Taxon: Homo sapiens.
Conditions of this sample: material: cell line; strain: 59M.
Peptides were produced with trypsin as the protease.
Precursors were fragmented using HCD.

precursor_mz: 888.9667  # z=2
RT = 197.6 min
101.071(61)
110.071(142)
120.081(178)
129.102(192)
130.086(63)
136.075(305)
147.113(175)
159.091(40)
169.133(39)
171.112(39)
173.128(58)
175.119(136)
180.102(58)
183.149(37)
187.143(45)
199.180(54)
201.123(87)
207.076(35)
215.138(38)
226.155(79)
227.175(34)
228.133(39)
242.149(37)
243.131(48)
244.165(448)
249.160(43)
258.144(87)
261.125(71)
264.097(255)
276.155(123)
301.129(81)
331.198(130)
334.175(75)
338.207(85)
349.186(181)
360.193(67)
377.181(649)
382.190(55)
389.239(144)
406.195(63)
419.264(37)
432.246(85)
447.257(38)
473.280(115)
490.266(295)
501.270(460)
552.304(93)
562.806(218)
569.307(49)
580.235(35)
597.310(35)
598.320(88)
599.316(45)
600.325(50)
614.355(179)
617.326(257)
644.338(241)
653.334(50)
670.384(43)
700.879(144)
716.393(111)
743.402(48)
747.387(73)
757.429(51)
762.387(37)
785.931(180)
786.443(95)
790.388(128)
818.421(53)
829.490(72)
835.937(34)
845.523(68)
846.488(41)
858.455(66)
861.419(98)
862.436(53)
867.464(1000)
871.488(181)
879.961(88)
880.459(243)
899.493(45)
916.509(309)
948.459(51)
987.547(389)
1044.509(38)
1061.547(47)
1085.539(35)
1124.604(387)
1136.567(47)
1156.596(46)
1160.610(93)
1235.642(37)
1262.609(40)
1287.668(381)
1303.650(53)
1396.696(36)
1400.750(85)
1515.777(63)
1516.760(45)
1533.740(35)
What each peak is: 147.113 is y1; 244.165 is y2; 331.198 is y3; 432.246 is y4; 617.326 is y6; 716.393 is y7; 916.509 is y9; 987.547 is y10; 1124.604 is y11; 562.806 is y11++; 1287.668 is y12; 644.338 is y12++; 1400.750 is y13; 700.879 is y13++; 757.429 is y14++; 785.931 is y15++; 207.076 is b1; 264.097 is b2; 377.181 is b3; 490.266 is b4; 653.334 is b5; 790.388 is b6; 861.419 is b7; 948.459 is b8; 1061.547 is b9; 1160.610 is b10; 129.102 is y1-H2O; 130.086 is y1-NH3; 226.155 is y2-H2O; 599.316 is y6-H2O; 349.186 is a3; 879.961 is precursor-H2O++; 880.459 is precursor-NH3++; 171.112 is int GL; 173.128 is int SL-CO; 199.180 is int LI-CO; 201.123 is int SL; 227.175 is int LI; 301.129 is int YH; 447.257 is int GLIY; 101.071 is imm. Q; 110.071 is imm. H; 136.075 is imm. Y
Call: (+43.01)-YGLIYHASLVGQTSPK (confidence 99%)
PTMs: carbamylation on the N-terminus | Chemical formula: C81H125N21O24 | Calculated monoisotopic mass: 1775.9206 Da | Mass error: -1.0 ppm | Backbone bonds with an ion: 14 of 15